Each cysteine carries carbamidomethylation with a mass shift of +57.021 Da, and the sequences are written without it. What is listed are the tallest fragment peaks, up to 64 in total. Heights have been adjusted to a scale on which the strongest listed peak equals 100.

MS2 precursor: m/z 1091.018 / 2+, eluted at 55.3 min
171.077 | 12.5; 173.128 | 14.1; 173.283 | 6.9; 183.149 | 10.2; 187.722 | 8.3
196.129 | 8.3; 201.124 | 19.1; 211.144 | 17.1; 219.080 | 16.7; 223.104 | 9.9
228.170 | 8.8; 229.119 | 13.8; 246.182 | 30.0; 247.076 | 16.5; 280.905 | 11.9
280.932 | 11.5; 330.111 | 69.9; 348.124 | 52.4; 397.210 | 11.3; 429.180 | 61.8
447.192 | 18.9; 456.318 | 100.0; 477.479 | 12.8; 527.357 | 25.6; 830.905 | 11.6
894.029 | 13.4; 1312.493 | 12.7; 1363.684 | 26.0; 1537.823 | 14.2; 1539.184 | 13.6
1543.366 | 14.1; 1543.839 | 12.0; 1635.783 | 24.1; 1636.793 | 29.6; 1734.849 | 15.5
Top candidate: DMTVVSNASCTTNCLAPIVK, probability 0.90
Elemental formula: C89H153N25O32S3; Matched intensity: 74%; Cleavages seen: 8 of 19; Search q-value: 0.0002; Protein: Glyceraldehyde 3-phosphate dehydrogenase NAD(P) binding domain-containing protein (RRG08_049683, A0AAE0ZWA3); Position in protein: 77-96; Organism: Elysia crispata; Stretches of unproven order: D1-M2, S6-A8, S9-L15, P17-I18, V19-K20
Labelled peaks: TV-28 internal at 173.128, PI-28 internal at 183.149, TV internal at 201.124, PI internal at 211.144, a2 at 219.080, y2-18 at 228.170, y2 at 246.182, b2 at 247.076, b3-18 at 330.111, b3 at 348.124, b4-18 at 429.180, b4 at 447.192, y4 at 456.318, y5 at 527.357, y12 at 1363.684, y15 at 1635.783, y15 M+1 at 1636.793, y16 at 1734.849

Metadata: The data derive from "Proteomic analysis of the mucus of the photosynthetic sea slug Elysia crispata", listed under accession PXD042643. Material from Elysia crispata was analysed. Recorded for this sample: material: mucus; time: adult. The digest was prepared with trypsin. Fragment spectra were generated by HCD and measured on Q Exactive.